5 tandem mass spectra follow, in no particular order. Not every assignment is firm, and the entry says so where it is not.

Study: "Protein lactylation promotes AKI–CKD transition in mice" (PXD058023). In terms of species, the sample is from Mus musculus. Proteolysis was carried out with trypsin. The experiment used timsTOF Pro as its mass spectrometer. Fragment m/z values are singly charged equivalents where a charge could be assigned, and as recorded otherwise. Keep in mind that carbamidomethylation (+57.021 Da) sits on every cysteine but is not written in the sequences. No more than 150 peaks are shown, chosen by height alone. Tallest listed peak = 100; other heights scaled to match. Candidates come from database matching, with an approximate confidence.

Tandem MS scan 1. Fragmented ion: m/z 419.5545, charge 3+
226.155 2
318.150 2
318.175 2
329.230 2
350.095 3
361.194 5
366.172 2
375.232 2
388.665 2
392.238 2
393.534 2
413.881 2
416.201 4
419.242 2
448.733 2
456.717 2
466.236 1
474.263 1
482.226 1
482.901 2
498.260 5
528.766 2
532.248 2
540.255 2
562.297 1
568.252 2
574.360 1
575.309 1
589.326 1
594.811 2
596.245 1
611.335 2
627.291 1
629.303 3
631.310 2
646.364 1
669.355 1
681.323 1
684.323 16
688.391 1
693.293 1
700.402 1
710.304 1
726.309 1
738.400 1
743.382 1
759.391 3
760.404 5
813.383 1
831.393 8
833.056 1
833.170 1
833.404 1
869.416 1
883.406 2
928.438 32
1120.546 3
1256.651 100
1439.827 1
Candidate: K[Lactyl]KPFGEHWR (0.85)
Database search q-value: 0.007 | Species: Mus musculus | Precursor neutral mass: 1255.642 Da | Termini: one end was not made by the enzyme
Peaks accounted for: {"361.19": "y2", "498.26": "y3", "627.29": "y4", "684.32": "y5", "831.39": "y6", "416.20": "y6²⁺", "928.44": "y7", "528.77": "y8²⁺", "759.39": "b6", "448.73": "b7²⁺", "813.38": "y6-H2O", "413.88": "precursor-NH3³⁺", "1256.65": "precursor", "568.25": "internal PFGEH"}

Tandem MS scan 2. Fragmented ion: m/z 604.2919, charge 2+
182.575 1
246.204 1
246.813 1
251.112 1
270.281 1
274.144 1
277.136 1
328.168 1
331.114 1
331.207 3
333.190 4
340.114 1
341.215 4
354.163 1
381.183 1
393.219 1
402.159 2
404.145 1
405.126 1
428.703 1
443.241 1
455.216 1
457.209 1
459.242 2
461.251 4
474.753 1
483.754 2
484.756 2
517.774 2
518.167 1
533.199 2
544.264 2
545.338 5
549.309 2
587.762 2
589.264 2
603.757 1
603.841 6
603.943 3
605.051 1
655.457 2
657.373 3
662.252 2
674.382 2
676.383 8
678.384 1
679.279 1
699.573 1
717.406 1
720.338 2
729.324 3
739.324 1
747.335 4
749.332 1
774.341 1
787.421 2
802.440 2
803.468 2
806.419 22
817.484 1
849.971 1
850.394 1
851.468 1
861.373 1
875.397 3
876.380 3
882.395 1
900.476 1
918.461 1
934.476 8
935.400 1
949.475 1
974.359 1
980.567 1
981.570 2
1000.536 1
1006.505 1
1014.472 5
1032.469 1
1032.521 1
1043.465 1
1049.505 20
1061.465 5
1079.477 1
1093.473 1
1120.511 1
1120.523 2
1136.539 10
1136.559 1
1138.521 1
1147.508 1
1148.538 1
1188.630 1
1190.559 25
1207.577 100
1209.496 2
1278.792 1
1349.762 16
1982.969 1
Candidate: ASDQMK[hydroxyisobutyryl]QWK (0.90)
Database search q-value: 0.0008 | Species: Mus musculus | Precursor neutral mass: 1206.569 Da | Termini: one end was not made by the enzyme
Peaks accounted for: {"333.19": "y2", "461.25": "y3", "806.42": "y5", "934.48": "y6", "1049.51": "y7", "1136.54": "y8", "402.16": "b4", "533.20": "b5", "747.34": "b6", "875.40": "b7", "1061.47": "b8", "443.24": "y3-H2O", "657.37": "y4-H2O", "1032.47": "y7-NH3", "729.32": "b6-H2O", "1043.47": "b8-H2O", "1207.58": "precursor", "589.26": "internal DQMK[hydroxyisobutyryl]"}

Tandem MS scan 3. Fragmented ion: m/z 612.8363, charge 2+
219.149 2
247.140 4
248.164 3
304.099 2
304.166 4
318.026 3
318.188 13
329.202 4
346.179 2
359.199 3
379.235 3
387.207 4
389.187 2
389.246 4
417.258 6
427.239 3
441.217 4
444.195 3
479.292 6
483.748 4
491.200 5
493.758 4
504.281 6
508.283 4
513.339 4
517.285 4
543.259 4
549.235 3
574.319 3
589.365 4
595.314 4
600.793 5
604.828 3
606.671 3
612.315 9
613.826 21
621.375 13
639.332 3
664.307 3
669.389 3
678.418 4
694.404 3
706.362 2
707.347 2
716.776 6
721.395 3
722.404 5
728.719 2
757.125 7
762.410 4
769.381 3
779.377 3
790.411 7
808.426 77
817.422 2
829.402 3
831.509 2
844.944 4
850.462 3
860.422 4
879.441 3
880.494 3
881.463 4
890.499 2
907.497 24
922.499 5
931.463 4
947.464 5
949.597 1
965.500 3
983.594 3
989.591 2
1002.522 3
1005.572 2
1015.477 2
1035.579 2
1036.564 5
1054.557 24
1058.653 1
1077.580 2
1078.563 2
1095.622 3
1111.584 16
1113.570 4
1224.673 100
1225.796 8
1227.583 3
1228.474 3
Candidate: LGFVSCK[hydroxyisobutyryl]SLK (0.60) or LGFVSCKSLK[hydroxyisobutyryl] (0.25)
Localization is not certain.
Species: Mus musculus | Precursor neutral mass: 1223.658 Da
Peaks accounted for for the first candidate: {"721.40": "y5", "808.43": "y6", "907.50": "y7", "1054.56": "y8", "1111.58": "y9", "318.19": "b3", "417.26": "b4", "504.28": "b5", "664.31": "b6", "1078.56": "b9", "790.41": "y6-H2O", "1036.56": "y8-H2O", "860.42": "b7-H2O", "947.46": "b8-H2O", "1224.67": "precursor", "304.17": "internal GFV", "549.24": "internal SCK[hydroxyisobutyryl]S"}

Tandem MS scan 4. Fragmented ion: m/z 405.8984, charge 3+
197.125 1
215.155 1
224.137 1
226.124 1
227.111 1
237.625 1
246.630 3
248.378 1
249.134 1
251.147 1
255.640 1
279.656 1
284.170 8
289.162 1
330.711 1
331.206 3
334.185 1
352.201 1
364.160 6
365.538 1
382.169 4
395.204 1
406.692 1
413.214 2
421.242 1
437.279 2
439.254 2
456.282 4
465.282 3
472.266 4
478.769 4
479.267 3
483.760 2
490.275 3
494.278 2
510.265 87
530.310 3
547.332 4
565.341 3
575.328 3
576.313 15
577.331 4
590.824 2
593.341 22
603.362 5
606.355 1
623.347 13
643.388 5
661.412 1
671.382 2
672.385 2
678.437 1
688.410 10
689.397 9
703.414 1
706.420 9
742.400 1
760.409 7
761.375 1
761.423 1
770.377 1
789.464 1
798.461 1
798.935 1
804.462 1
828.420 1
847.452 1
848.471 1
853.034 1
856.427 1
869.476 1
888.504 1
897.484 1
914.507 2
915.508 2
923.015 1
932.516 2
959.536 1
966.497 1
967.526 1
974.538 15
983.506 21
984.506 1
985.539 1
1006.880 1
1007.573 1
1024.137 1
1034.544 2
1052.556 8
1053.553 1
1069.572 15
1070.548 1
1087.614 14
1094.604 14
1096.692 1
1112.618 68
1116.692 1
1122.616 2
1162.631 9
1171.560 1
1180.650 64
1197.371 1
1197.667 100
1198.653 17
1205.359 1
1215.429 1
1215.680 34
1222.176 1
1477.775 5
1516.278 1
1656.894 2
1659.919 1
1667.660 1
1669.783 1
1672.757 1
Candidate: QIK[hydroxyisobutyryl]HIPEHK (0.90)
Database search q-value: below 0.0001 | Species: Mus musculus | Precursor neutral mass: 1214.673 Da
Peaks accounted for: {"284.17": "y2", "413.21": "y3", "510.27": "y4", "255.64": "y4²⁺", "623.35": "y5", "760.41": "y6", "974.54": "y7", "1087.61": "y8", "456.28": "b3", "593.34": "b4", "706.42": "b5", "932.52": "b7", "1069.57": "b8", "395.20": "y3-H2O", "246.63": "y4-H2O²⁺", "742.40": "y6-H2O", "478.77": "y7-H2O²⁺", "224.14": "b2-H2O", "439.25": "b3-NH3", "575.33": "b4-H2O", "576.31": "b4-NH3", "688.41": "b5-H2O", "689.40": "b5-NH3", "914.51": "b7-H2O", "1052.56": "b8-NH3", "565.34": "a4", "1215.68": "precursor", "364.16": "internal PEH", "465.28": "internal IK[hydroxyisobutyryl]H", "479.27": "y7-H2O²⁺ 13C", "1053.55": "b8-NH3 13C"}

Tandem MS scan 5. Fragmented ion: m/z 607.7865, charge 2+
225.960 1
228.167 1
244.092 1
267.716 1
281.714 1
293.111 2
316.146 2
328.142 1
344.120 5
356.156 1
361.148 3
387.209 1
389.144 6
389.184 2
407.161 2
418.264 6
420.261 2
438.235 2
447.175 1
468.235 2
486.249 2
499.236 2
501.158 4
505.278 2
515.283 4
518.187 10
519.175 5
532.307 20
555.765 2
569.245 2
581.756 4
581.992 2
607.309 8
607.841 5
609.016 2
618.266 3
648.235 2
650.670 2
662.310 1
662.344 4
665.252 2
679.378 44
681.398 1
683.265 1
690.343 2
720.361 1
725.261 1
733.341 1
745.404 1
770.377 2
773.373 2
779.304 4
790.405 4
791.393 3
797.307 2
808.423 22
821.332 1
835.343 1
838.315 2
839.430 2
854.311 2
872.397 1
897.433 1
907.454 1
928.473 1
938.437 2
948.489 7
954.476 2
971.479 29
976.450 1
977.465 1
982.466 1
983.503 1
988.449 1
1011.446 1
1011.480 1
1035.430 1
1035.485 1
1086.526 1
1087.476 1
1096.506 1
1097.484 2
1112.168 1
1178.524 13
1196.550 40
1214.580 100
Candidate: ENYEFNGK[hydroxyisobutyryl]K (0.85) or ENYEFNGKK[hydroxyisobutyryl] (0.05)
Localization is not certain.
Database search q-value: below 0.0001 | Species: Mus musculus | Precursor neutral mass: 1213.558 Da
Peaks accounted for for the first candidate: {"418.26": "y3", "532.31": "y4", "679.38": "y5", "808.42": "y6", "971.48": "y7", "486.25": "y7²⁺", "244.09": "b2", "683.27": "b5", "797.31": "b6", "515.28": "y4-NH3", "662.34": "y5-NH3", "790.41": "y6-H2O", "791.39": "y6-NH3", "389.14": "b3-H2O", "518.19": "b4-H2O", "519.18": "b4-NH3", "665.25": "b5-H2O", "779.30": "b6-H2O", "293.11": "internal YE"}